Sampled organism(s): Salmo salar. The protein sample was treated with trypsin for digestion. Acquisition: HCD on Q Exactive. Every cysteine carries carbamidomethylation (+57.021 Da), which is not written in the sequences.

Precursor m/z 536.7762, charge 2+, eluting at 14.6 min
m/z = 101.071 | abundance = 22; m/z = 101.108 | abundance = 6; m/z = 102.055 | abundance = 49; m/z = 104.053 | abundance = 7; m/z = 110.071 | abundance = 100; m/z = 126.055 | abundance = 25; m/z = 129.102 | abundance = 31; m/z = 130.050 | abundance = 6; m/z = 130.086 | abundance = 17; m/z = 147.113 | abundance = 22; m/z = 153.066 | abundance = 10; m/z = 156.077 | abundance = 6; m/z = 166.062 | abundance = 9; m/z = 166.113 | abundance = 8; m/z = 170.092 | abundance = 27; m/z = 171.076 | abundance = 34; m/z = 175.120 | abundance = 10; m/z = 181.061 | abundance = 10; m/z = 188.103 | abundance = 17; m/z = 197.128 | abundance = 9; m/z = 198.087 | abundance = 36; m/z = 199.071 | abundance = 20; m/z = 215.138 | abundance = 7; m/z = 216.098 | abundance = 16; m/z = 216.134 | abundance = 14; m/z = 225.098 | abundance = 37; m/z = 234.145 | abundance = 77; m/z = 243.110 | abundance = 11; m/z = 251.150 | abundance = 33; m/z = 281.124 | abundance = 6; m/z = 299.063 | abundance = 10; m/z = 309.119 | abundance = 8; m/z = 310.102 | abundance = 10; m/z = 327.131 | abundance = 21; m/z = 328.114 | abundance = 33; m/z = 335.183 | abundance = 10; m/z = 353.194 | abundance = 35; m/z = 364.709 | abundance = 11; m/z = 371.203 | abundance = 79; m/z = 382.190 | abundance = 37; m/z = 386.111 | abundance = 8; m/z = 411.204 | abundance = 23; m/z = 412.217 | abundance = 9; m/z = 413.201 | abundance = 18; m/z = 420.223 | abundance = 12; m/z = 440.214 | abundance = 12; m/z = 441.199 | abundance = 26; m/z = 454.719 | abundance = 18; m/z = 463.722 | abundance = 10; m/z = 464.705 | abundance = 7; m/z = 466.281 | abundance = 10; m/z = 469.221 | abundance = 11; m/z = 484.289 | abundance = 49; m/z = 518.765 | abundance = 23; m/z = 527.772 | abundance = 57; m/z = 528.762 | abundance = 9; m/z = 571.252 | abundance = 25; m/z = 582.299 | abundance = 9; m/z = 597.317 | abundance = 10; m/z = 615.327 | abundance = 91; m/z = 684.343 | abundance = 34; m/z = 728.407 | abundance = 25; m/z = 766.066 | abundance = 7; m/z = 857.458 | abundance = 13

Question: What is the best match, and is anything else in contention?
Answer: QSEIMLHSK (near certain)

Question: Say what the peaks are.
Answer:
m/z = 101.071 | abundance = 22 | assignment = a(1); m/z = 101.108 | abundance = 6 | assignment = imm. K; m/z = 102.055 | abundance = 49 | assignment = imm. E; m/z = 104.053 | abundance = 7 | assignment = imm. M; m/z = 110.071 | abundance = 100 | assignment = imm. H; m/z = 126.055 | abundance = 25 | assignment = ?; m/z = 129.102 | abundance = 31 | assignment = y(1)-H2O; m/z = 130.050 | abundance = 6 | assignment = ?; m/z = 130.086 | abundance = 17 | assignment = y(1)-NH3; m/z = 147.113 | abundance = 22 | assignment = y(1); m/z = 153.066 | abundance = 10 | assignment = ?; m/z = 156.077 | abundance = 6 | assignment = ?; m/z = 166.062 | abundance = 9 | assignment = ?; m/z = 166.113 | abundance = 8 | assignment = ?; m/z = 170.092 | abundance = 27 | assignment = ?; m/z = 171.076 | abundance = 34 | assignment = ?; m/z = 175.120 | abundance = 10 | assignment = ?; m/z = 181.061 | abundance = 10 | assignment = ?; m/z = 188.103 | abundance = 17 | assignment = a(2); m/z = 197.128 | abundance = 9 | assignment = ?; m/z = 198.087 | abundance = 36 | assignment = b(2)-H2O; m/z = 199.071 | abundance = 20 | assignment = b(2)-NH3; m/z = 215.138 | abundance = 7 | assignment = ?; m/z = 216.098 | abundance = 16 | assignment = b(2); m/z = 216.134 | abundance = 14 | assignment = y(2)-H2O; m/z = 225.098 | abundance = 37 | assignment = internal HS; m/z = 234.145 | abundance = 77 | assignment = y(2); m/z = 243.110 | abundance = 11 | assignment = ?; m/z = 251.150 | abundance = 33 | assignment = internal LH; m/z = 281.124 | abundance = 6 | assignment = ?; m/z = 299.063 | abundance = 10 | assignment = ?; m/z = 309.119 | abundance = 8 | assignment = ?; m/z = 310.102 | abundance = 10 | assignment = ?; m/z = 327.131 | abundance = 21 | assignment = b(3)-H2O; m/z = 328.114 | abundance = 33 | assignment = b(3)-NH3; m/z = 335.183 | abundance = 10 | assignment = ?; m/z = 353.194 | abundance = 35 | assignment = y(3)-H2O; m/z = 364.709 | abundance = 11 | assignment = y(6) 2+; m/z = 371.203 | abundance = 79 | assignment = y(3); m/z = 382.190 | abundance = 37 | assignment = internal MLH; m/z = 386.111 | abundance = 8 | assignment = ?; m/z = 411.204 | abundance = 23 | assignment = b(7)-H2O 2+; m/z = 412.217 | abundance = 9 | assignment = ?; m/z = 413.201 | abundance = 18 | assignment = ?; m/z = 420.223 | abundance = 12 | assignment = y(7)-H2O 2+; m/z = 440.214 | abundance = 12 | assignment = b(4)-H2O; m/z = 441.199 | abundance = 26 | assignment = b(4)-NH3; m/z = 454.719 | abundance = 18 | assignment = b(8)-H2O 2+; m/z = 463.722 | abundance = 10 | assignment = b(8) 2+; m/z = 464.705 | abundance = 7 | assignment = ?; m/z = 466.281 | abundance = 10 | assignment = y(4)-H2O; m/z = 469.221 | abundance = 11 | assignment = internal MLHS; m/z = 484.289 | abundance = 49 | assignment = y(4); m/z = 518.765 | abundance = 23 | assignment = ?; m/z = 527.772 | abundance = 57 | assignment = precursor-H2O 2+; m/z = 528.762 | abundance = 9 | assignment = ?; m/z = 571.252 | abundance = 25 | assignment = b(5)-H2O; m/z = 582.299 | abundance = 9 | assignment = ?; m/z = 597.317 | abundance = 10 | assignment = y(5)-H2O; m/z = 615.327 | abundance = 91 | assignment = y(5); m/z = 684.343 | abundance = 34 | assignment = b(6)-H2O; m/z = 728.407 | abundance = 25 | assignment = y(6); m/z = 766.066 | abundance = 7 | assignment = ?; m/z = 857.458 | abundance = 13 | assignment = y(7)

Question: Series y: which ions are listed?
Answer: y1, y2, y3, y4, y5, y6 and y7.